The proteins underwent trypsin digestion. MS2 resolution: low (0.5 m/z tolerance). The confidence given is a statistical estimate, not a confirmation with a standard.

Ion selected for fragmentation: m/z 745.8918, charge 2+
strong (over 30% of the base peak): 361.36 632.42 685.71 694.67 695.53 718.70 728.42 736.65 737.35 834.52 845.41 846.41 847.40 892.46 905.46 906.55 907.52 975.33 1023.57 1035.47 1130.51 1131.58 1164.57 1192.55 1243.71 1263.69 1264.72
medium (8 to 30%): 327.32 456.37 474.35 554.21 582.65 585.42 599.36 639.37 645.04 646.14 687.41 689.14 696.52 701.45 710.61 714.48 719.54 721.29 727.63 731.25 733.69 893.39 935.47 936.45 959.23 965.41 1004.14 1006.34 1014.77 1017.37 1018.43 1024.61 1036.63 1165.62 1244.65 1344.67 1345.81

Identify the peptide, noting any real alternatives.
NIVEEGDM[+15.9949]IILTK (0.99)

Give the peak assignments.
736.65 (precursor-H2O++), 1164.57 (y_10), 1035.47 (y_9), 1130.51 (b_10), 1263.69 (y_11), 906.55 (y_8), 632.42 (y_11++), 361.36 (y_3), 1243.71 (b_11), 1131.58 (b_10 iso1), 907.52 (y_8 iso1), 1264.72 (y_11 iso1), 1165.62 (y_10 iso1), 327.32 (b_3), 456.37 (b_4), 1244.65 (b_11 iso1), 585.42 (b_5), 474.35 (y_4), 1017.37 (b_9), 1344.67 (b_12), 1345.81 (b_12 iso1), 689.14 (y_12++), 1036.63 (y_9 iso1)

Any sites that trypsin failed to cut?
No.

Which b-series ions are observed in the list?
b3, b4, b5, b9, b10, b11 and b12.